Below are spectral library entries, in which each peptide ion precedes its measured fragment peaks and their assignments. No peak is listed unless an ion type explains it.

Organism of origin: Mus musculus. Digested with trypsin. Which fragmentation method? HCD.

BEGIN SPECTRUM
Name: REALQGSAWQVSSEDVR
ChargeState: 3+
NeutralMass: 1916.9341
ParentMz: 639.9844
Masse 159.0918, Int. 999 (Imm-W) | Masse 274.1877, Int. 921 (y(2)) | Masse 813.4224, Int. 898 (b(8)) | Masse 692.3212, Int. 881 (y(6)) | Masse 791.3899, Int. 656 (y(7)) | Masse 785.4270, Int. 421 (a(8)) | Masse 175.1192, Int. 305 (y(1)) | Masse 999.5044, Int. 283 (b(9)) | Masse 919.4495, Int. 282 (y(8)) | Masse 605.2896, Int. 205 (y(5))
Masse 742.3826, Int. 188 (b(7)) | Masse 598.3334, Int. 168 (b(5)) | Masse 902.4254, Int. 163 (y(8)-NH3) | Masse 1127.5640, Int. 155 (b(10)) | Masse 724.3751, Int. 139 (b(7)-H2O) | Masse 971.5078, Int. 134 (a(9)) | Masse 470.2722, Int. 130 (b(4)) | Masse 315.1448, Int. 121 (int(WQ)) | Masse 500.2561, Int. 120 (b(9) 2+) | Masse 655.3481, Int. 93 (b(6))
Masse 1105.5209, Int. 91 (y(9)) | Masse 564.2817, Int. 90 (b(10) 2+) | Masse 389.2138, Int. 86 (y(3)) | Masse 362.6909, Int. 82 (b(7)-H2O 2+) | Masse 1099.5685, Int. 77 (a(10)) | Masse 257.1607, Int. 69 (y(2)-NH3) | Masse 714.3863, Int. 64 (a(7)) | Masse 258.1237, Int. 61 (int(AW)) | Masse 796.3983, Int. 59 (b(8)-NH3) | Masse 451.2223, Int. 55 (y(8)-H2O 2+)
Masse 901.4377, Int. 55 (y(8)-H2O)
END SPECTRUM
Estimated confidence: 99%

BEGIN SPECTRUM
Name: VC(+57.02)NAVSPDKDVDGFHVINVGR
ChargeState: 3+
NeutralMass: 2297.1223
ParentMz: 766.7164
Masse 558.3364, Int. 999 (y(5)) | Masse 657.4057, Int. 735 (y(6)) | Masse 260.1067, Int. 727 (b(2)) | Masse 834.4290, Int. 684 (y(15) 2+) | Masse 445.1845, Int. 680 (b(4)) | Masse 877.9457, Int. 663 (y(16) 2+) | Masse 794.4652, Int. 594 (y(7)) | Masse 998.5577, Int. 549 (y(9)) | Masse 346.1182, Int. 454 (int(C(+57.02)NA)) | Masse 374.1508, Int. 391 (b(3))
Masse 445.2494, Int. 384 (y(4)) | Masse 728.3900, Int. 373 (y(13) 2+) | Masse 1113.5858, Int. 356 (y(10)) | Masse 397.7352, Int. 339 (y(7) 2+) | Masse 1327.6727, Int. 308 (y(12)) | Masse 175.1199, Int. 307 (y(1)) | Masse 1212.6519, Int. 296 (y(11)) | Masse 927.4802, Int. 243 (y(17) 2+) | Masse 1020.0198, Int. 240 (y(19) 2+) | Masse 670.3016, Int. 239 (b(13)-H2O 2+)
Masse 499.7780, Int. 231 (y(9) 2+) | Masse 232.1392, Int. 222 (y(2)) | Masse 275.0807, Int. 205 (int(C(+57.02)N)) | Masse 285.1547, Int. 164 (int(NAV)) | Masse 186.0865, Int. 163 (int(NA)) | Masse 232.1115, Int. 158 (a(2)) | Masse 868.9339, Int. 144 (y(16)-H2O 2+) | Masse 342.1542, Int. 141 (int(GFH)) | Masse 606.8271, Int. 138 (y(11) 2+) | Masse 341.1821, Int. 132 (int(PDK))
Masse 428.2122, Int. 130 (int(SPDK)) | Masse 456.2095, Int. 88 (int(PDKD)) | Masse 417.1921, Int. 87 (a(4)) | Masse 1053.5002, Int. 86 (b(20)-H2O 2+) | Masse 244.1284, Int. 86 (int(DK))
END SPECTRUM
Estimated confidence: 99%

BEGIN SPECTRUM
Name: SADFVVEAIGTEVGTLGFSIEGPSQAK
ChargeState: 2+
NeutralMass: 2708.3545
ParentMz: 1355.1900
Masse 587.3163, Int. 999 (y(6)) | Masse 1777.9004, Int. 642 (y(18)) | Masse 1391.7178, Int. 633 (y(14)) | Masse 1120.5643, Int. 614 (y(11)) | Masse 716.3578, Int. 500 (y(7)) | Masse 819.3896, Int. 408 (b(8)) | Masse 916.4728, Int. 393 (y(9)) | Masse 520.2403, Int. 376 (b(5)) | Masse 502.2294, Int. 348 (b(5)-H2O) | Masse 1490.7876, Int. 338 (y(15))
Masse 274.1043, Int. 281 (b(3)) | Masse 421.1714, Int. 278 (b(4)) | Masse 530.2943, Int. 275 (y(5)) | Masse 801.3770, Int. 235 (b(8)-H2O) | Masse 748.3523, Int. 226 (b(7)) | Masse 1233.6490, Int. 192 (y(12)) | Masse 829.4438, Int. 181 (y(8)) | Masse 1890.9872, Int. 179 (y(19)) | Masse 403.1611, Int. 170 (b(4)-H2O) | Masse 1619.8207, Int. 169 (y(16))
Masse 1063.5391, Int. 165 (y(10)) | Masse 730.3390, Int. 164 (b(7)-H2O) | Masse 932.4709, Int. 162 (b(9)) | Masse 362.1720, Int. 159 (int(DFV)) | Masse 393.1761, Int. 159 (a(4)) | Masse 1334.6997, Int. 158 (y(13)) | Masse 619.3082, Int. 155 (b(6)) | Masse 492.2488, Int. 154 (a(5)) | Masse 1720.8799, Int. 148 (y(17)) | Masse 601.2983, Int. 147 (b(6)-H2O)
Masse 1759.8892, Int. 142 (y(18)-H2O) | Masse 698.3464, Int. 128 (y(7)-H2O) | Masse 300.1558, Int. 120 (int(VEA)) | Masse 1962.0176, Int. 114 (y(20)) | Masse 914.4617, Int. 91 (b(9)-H2O) | Masse 346.2090, Int. 88 (y(3)) | Masse 247.1436, Int. 87 (int(FV)) | Masse 263.1031, Int. 84 (int(DF)) | Masse 2091.0449, Int. 79 (y(21)) | Masse 1373.6995, Int. 73 (y(14)-H2O)
Masse 229.1187, Int. 68 (int(VE)) | Masse 433.2085, Int. 67 (int(ADFV)) | Masse 989.4915, Int. 63 (b(10)) | Masse 218.1497, Int. 63 (y(2)) | Masse 235.1071, Int. 61 (int(FS)) | Masse 1601.8265, Int. 60 (y(16)-H2O) | Masse 1201.5833, Int. 56 (b(12)-H2O) | Masse 313.1517, Int. 56 (int(PSQ)) | Masse 329.1841, Int. 55 (y(3)-NH3) | Masse 461.2407, Int. 54 (int(DFVV))
END SPECTRUM
Estimated confidence: 99%